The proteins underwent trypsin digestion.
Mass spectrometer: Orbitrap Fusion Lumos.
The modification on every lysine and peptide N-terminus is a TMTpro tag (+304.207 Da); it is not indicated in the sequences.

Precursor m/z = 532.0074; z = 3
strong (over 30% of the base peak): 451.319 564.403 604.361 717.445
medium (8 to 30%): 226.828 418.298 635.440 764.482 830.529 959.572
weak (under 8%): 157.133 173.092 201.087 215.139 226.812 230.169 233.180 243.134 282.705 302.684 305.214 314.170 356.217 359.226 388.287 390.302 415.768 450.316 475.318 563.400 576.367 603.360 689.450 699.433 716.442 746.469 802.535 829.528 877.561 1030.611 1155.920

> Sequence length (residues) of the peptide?
It has 9 residues.

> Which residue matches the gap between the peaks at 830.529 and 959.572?
They sit 129.043 apart, and that matches glutamate (E) (residue mass 129.043).

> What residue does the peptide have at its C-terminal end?
Lysine (K).

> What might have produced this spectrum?
LGELLEALK
How sure: 0.99

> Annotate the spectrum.
173.092 -> int(EA-CO), 201.087 -> int(EA), 215.139 -> int(EL-CO), 243.134 -> int(EL), 282.705 -> y2²⁺, 305.214 -> whole tag, 314.170 -> int(LEA), 356.217 -> int(ELL), 390.302 -> a1, 418.298 -> b1, 451.319 -> y1, 475.318 -> b2, 564.403 -> y2, 576.367 -> a3, 604.361 -> b3, 635.440 -> y3, 689.450 -> a4, 699.433 -> b4-H2O, 717.445 -> b4, 746.469 -> y4-H2O, 764.482 -> y4, 802.535 -> a5, 830.529 -> b5, 877.561 -> y5, 959.572 -> b6, 1030.611 -> b7

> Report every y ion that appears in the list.
y1, y2, y3, y4 and y5.

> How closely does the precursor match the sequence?
The theoretical value, m/z 532.0072, yields a relative error of +0.3 ppm.

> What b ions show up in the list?
b1, b2, b3, b4, b5, b6 and b7.